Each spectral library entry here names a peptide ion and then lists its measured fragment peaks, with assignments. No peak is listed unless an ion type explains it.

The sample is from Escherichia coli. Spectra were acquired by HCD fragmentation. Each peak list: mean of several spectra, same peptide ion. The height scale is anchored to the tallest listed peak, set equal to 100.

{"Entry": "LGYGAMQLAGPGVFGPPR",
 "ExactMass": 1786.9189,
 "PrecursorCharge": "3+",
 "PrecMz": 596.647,
 "peaks": [[101.071, 20, "Q immonium"], [120.081, 70, "F immonium"], [136.076, 29, "Y immonium"], [143.118, 11, "a(2)"], [171.113, 11, "b(2)"], [175.119, 67, "y(1)"], [255.146, 13, "y(2)-NH3"], [272.172, 100, "y(2)"], [352.198, 18, "y(3)-NH3"], [369.224, 11, "y(3)"], [426.247, 31, "y(4)"], [573.316, 51, "y(5)"], [729.407, 17, "y(7)"], [826.458, 34, "y(8)"], [883.481, 43, "y(9)"], [954.517, 62, "y(10)"]]}
Confidence: 0.99